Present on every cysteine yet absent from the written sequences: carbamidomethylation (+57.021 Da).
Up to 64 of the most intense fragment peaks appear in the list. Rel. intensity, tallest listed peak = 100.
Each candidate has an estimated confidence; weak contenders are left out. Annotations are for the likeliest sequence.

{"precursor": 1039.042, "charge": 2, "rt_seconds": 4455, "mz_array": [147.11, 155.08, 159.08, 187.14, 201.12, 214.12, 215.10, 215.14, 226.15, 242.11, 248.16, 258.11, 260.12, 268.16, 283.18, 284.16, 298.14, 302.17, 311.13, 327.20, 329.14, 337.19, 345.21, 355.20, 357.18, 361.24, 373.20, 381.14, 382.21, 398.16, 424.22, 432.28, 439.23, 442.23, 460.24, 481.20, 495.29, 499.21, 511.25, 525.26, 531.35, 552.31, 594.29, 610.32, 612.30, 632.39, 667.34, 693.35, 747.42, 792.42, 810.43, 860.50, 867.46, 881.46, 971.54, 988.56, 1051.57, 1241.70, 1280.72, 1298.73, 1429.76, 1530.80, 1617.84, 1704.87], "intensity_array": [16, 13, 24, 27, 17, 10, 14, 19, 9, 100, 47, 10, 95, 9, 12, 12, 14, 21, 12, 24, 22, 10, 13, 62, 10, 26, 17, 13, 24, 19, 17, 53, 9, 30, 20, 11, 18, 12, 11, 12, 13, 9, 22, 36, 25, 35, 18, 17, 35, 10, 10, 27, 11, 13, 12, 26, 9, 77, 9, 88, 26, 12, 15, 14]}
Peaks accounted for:
ion	m/z
y1	147.11
internal-GP	155.08
b2	159.08
internal-TI-CO	187.14
internal-IS	201.12
internal-TI	215.14
b3-H2O	242.11
y2	248.16
b3	260.12
internal-TIS-H2O	284.16
internal-TIS	302.17
a4	345.21
b4-H2O	355.20
internal-QLD	357.18
y3	361.24
b4	373.20
internal-PGVQ	382.21
y4	432.28
b5-H2O	442.23
b5	460.24
internal-PGVQL	495.29
y5	531.35
internal-PGVQLD	610.32
y6	632.39
y7	747.42
y8	860.50
y9-NH3	971.54
y9	988.56
y12	1241.70
y13-H2O	1280.72
y13	1298.73
y14	1429.76
y15	1530.80
y16	1617.84
y17	1704.87
Shortlist:
1) SATISSTMGPGVQLDTVALTK (prob. 0.99)
Molecular formula: C88H153N23O32S
Backbone bonds with an ion: 17 of 20
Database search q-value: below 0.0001
Protein's organism: Nitrospira moscoviensis
Observed mass: 2076.069 Da

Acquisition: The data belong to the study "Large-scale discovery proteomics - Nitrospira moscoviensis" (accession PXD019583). The biological source of the sample is Nitrospira moscoviensis. Conditions of this sample: run type: fraction series; strain: M-1; genome: NZ_CP011801.1; material: cells; medium: NOB mineral salts medium with nitrite; setting: membrane bioreactor, steady state; extract: soluble protein fraction, high pH reversed-phase fractionated; fraction: high pH fraction 6. Proteolysis was carried out with trypsin. The experiment used Q Exactive as its mass spectrometer.